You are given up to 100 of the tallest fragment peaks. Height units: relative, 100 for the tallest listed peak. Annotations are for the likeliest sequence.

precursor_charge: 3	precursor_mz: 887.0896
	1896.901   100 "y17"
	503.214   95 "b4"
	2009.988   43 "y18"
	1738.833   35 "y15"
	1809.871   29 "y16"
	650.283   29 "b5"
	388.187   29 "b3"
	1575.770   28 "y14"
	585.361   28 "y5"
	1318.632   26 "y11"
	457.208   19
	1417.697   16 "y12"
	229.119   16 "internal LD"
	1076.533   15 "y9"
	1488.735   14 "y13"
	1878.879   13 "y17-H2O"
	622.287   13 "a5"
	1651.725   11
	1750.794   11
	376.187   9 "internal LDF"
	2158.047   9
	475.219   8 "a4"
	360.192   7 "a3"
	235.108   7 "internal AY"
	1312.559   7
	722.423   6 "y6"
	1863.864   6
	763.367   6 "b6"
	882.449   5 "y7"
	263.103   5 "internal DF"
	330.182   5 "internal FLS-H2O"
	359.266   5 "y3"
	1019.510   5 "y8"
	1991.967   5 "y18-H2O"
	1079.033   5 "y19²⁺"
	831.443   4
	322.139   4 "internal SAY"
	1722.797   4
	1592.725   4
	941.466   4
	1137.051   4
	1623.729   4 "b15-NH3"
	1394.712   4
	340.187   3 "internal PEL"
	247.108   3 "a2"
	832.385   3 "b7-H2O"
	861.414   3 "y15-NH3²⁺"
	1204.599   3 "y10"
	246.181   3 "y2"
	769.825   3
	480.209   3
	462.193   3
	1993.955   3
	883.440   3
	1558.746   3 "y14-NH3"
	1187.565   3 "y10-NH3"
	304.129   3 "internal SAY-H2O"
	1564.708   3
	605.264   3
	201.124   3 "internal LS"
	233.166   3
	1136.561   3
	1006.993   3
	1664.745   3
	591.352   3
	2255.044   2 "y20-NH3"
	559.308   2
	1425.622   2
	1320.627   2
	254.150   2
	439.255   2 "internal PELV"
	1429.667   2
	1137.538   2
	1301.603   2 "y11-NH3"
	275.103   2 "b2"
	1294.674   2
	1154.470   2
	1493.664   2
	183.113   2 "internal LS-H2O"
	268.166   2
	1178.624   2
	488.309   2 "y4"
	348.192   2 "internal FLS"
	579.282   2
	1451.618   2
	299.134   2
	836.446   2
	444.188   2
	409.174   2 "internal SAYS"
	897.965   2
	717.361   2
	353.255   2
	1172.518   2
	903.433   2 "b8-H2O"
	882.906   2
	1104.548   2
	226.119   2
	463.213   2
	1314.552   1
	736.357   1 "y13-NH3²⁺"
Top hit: [-17.0265]-QYLDFLSAYSAVNQGHC[+57.0215]HPELVK
Chance of being right: 0.99
Alternatives: none close
Calculated mass: 2658.2537 Da; Precursor mass error: -2.5 ppm; Bond coverage: 20 of 22; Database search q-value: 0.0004; Organism: Verticillium dahliae; Neutral mass: 2658.247 Da

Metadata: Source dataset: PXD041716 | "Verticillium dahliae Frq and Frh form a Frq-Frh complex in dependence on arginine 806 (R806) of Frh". Material from Verticillium dahliae JR2 was analysed. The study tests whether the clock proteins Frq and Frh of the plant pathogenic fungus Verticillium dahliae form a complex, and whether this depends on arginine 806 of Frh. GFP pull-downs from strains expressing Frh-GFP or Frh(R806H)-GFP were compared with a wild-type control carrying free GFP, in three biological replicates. Sample conditions: strain: JR2; material: mycelium; medium: simulated xylem medium; time: 2 days; extract: GFP pull-down eluate. Proteolysis: trypsin. Source instrument: Q Exactive HF. Where isotope peaks gave a fragment's charge, it was converted to its singly charged m/z.